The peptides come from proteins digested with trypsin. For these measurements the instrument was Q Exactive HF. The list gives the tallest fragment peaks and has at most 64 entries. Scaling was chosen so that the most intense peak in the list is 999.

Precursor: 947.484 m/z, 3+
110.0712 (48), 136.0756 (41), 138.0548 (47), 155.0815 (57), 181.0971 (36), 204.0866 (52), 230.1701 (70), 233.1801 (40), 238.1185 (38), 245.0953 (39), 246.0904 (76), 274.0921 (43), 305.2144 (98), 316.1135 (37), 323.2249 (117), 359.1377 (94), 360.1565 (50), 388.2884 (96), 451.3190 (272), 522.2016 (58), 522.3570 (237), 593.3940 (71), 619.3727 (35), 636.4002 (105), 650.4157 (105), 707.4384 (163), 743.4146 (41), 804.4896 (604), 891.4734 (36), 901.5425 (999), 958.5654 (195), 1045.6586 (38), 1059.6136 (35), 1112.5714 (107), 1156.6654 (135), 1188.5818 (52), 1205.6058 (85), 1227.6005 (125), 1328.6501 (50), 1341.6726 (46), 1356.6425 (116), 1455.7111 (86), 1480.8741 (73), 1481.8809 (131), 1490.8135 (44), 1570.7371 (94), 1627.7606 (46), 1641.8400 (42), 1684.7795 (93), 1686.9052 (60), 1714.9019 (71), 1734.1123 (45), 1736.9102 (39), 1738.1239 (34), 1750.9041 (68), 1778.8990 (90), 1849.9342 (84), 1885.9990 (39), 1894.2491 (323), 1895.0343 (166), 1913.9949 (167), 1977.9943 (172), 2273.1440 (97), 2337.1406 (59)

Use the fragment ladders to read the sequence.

Precursor (3+) at m/z 947.484: neutral mass 2839.430 Da.

The y series goes from the C-terminus, and its starting value is water plus a proton (19.018):
y1 451.3190: +432.3012 = K(+304.21)
y2 522.3570: +71.0380 = A
y3 593.3940: +71.0370 = A
y4 650.4157: +57.0217 = G
y5 707.4384: +57.0227 = G
y6 804.4896: +97.0512 = P
y7 901.5425: +97.0529 = P
y8 958.5654: +57.0229 = G
y9 1059.6136: +101.0482 = T
y10 1156.6654: +97.0518 = P
Delta (MH+ - last y): 1683.77 = a gap, not read here

In the b series, reading runs from the N-terminus and begins at a proton (1.007):
b2 245.0953: +244.0880 = possibly D + E, or M(+15.99) + P
b3 359.1377: +114.0424 = N
b4 522.2016: +163.0639 = Y
b? 1112.5714: +590.3698 = a gap, not read here
b? 1227.6005: +115.0291 = D
b? 1356.6425: +129.0420 = E
b? 1455.7111: +99.0686 = V
b? 1570.7371: +115.0260 = D
b? 1627.7606: +57.0235 = G
b? 1684.7795: +57.0189 = G

Sequence with mass gaps: <244.0880>NY<590.3698>DEVDGGPTGPPGGAAK(tmtpro).

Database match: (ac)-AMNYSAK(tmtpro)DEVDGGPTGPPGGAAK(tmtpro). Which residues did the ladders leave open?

244.0880: (ac)-AM, 244.088 by calculation
590.3698: SAK(tmtpro), 590.371 by calculation
The whole peptide comes to 2839.431 Da, against 2839.430 measured.

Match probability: 99%
Peak assignments:
  136.0756 imm(Y)
  155.0815 internal GP
  245.0953 b2
  246.0904 internal MN
  305.2144 cleaved tag
  359.1377 b3
  451.3190 y1
  522.2016 b4
  522.3570 y2
  593.3940 y3
  619.3727 internal AK(tmtpro)D
  650.4157 y4
  707.4384 y5
  804.4896 y6
  901.5425 y7
  958.5654 y8
  1059.6136 y9
  1112.5714 b7
  1156.6654 y10
  1227.6005 b8
  1328.6501 a9
  1356.6425 b9
  1455.7111 b10
  1570.7371 b11
  1627.7606 b12
  1684.7795 b13